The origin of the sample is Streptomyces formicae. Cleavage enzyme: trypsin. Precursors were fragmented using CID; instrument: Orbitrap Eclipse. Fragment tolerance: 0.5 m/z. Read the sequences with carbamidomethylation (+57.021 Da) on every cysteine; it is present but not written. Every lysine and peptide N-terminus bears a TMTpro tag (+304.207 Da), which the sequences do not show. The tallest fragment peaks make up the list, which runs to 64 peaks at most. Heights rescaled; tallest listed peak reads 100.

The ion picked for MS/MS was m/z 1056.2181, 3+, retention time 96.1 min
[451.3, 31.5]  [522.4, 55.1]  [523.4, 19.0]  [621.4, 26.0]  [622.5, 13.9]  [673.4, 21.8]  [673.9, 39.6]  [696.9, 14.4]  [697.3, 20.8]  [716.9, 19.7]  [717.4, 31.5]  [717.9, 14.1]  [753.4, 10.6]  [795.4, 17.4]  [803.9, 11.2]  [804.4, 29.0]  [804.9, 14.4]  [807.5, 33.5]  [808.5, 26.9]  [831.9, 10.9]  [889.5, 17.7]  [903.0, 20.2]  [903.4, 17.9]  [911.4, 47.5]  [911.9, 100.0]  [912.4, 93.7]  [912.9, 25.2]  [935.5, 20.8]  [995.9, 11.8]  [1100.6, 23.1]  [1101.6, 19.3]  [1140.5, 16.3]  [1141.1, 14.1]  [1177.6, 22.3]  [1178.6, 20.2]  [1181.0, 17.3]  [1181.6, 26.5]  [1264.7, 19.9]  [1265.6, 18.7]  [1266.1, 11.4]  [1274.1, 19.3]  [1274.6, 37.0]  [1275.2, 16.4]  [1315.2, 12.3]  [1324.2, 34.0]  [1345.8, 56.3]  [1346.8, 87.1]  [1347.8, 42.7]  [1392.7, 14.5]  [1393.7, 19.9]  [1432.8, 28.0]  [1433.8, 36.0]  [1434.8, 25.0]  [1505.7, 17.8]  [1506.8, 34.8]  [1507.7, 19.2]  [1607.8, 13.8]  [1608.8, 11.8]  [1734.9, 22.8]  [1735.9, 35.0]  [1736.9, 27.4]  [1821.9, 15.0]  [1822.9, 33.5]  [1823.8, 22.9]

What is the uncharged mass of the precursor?
Applying (m/z − 1.00728) × 3 yields 3165.632 Da.

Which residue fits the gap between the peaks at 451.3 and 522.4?
Peak-to-peak difference 71.1; matches alanine (A), residue mass 71.0.

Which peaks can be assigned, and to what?
y1 +K = 451.3; y2 +A = 522.4; y3 +V = 621.4; y4 +W = 807.5; y5 +Q = 935.5; y8 +GAN = 1177.6; y10 +PA = 1345.8; y10²⁺ = 673.9; y11 +S = 1432.8; y11²⁺ = 717.4; y13²⁺ +TQ = 831.9; b6 = 1100.6; b8 +YE = 1392.7; b8²⁺ = 696.9; b9 +L = 1505.7; b9²⁺ = 753.4; b10²⁺ +T = 803.9; b11 +Q = 1734.9; b12 +S = 1821.9; b12²⁺ = 911.9; b14²⁺ +PA = 995.9; b18²⁺ = 1181.0; b19²⁺ +W = 1274.1; b19-H2O²⁺ = 1264.7; y2+i = 523.4; y3+i = 622.5; b6+i = 1101.6; y8+i = 1178.6

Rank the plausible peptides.
1) NLFEYEYELTQSPAGANQWVAK | 99%

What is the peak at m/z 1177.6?
m/z 1177.6 is labelled y8, which refers to the last 8 residues (GANQWVAK), charge 1+.

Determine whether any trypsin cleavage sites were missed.
Zero missed sites.

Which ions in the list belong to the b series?
b6, b8, b9, b10, b11, b12, b14, b18 and b19.

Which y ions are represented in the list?
y1, y2, y3, y4, y5, y8, y10, y11 and y13.